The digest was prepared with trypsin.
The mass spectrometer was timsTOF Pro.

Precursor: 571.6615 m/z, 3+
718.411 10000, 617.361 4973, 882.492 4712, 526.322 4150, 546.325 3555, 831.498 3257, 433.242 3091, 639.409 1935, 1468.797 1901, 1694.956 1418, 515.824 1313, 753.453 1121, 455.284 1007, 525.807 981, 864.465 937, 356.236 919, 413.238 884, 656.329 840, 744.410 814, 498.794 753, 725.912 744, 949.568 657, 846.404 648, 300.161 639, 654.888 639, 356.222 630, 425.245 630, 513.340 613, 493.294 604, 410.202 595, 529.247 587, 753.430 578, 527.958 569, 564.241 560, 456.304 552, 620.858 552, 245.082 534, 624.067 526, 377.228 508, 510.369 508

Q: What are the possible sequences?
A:
1. IIEVAINELTAITGQK (0.99)

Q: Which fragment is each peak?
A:
356.222	b3
413.238	IEVA internal
433.242	y4
455.284	b4
526.322	b5
546.325	y5
617.361	y6
620.858	y12-H2O^2
639.409	b6
718.411	y7
753.453	b7
831.498	y8
882.492	b8
1468.797	y14-H2O

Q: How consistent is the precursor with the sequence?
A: The computed m/z is 571.6646; the error is therefore -5.4 ppm.

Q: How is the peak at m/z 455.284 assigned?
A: m/z 455.284 corresponds to b4, i.e. the first 4 residues (IIEV), charge 1+.